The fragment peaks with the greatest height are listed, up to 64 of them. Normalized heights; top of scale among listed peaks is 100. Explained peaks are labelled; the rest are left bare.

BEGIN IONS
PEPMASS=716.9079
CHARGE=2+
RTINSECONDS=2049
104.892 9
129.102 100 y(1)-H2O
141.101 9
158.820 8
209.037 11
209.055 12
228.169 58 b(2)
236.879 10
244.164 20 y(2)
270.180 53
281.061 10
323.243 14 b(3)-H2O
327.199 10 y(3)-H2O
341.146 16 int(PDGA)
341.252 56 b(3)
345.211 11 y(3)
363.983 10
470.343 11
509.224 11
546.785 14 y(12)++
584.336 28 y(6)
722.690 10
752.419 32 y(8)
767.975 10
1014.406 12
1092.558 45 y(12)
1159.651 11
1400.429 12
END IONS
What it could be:
1. VKIPDGAPAPAATPK - 0.90
Elemental formula: C65H109N17O19 | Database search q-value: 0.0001 | Source protein: Ribosomal silencing factor RsfS (rsfS, A0A0K2G977) | Residues: 103-117 | Residues the ladder does not order: V1-K2, P4-A7, P8-A9, P10-A12, P14-K15

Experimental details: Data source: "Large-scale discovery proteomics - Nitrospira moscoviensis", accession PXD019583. Derived from Nitrospira moscoviensis. Peptides were produced with trypsin as the protease. Which instrument? Q Exactive.